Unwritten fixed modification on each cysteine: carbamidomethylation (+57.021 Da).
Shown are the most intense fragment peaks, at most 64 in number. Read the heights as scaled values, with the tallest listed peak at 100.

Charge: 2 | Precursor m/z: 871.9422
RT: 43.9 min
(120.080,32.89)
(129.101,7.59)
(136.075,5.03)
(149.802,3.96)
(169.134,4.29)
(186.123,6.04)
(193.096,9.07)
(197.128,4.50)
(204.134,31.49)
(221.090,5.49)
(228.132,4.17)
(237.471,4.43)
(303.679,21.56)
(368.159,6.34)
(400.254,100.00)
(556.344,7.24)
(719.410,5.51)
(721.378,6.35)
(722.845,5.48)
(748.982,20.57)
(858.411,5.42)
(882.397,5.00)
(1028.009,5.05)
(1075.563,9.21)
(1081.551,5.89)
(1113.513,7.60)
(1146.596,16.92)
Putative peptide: GYFTQANLEYGVPVGK - 99%
Formula: C81H119N19O24
Calculated monoisotopic mass: 1741.8675 Da
Precursor mass error: +1.3 ppm
Matched intensity: 74%
Cleavages seen: 8 of 15
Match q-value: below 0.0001
Peak identities: 120.080 Imm-F | 129.101 y1-H2O | 136.075 Imm-Y | 169.134 internal-VP-CO | 186.123 y2-H2O | 193.096 a2 | 197.128 internal-VP | 204.134 y2 | 221.090 b2 | 228.132 internal-NL | 368.159 b3 | 400.254 y4 | 556.344 y6 | 719.410 y7 | 1075.563 y10 | 1146.596 y11

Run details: Sample from Burkholderia sp. H5.7(2011). Experimental condition: strain: SRS-46; genome: SAMN08567954; material: cells; treatment: untreated (no uranium); dose: 0 µM uranium; time: 1 day; medium: 4 M medium with 0.04% yeast extract. The protease used was trypsin. The instrument in this experiment was Q Exactive.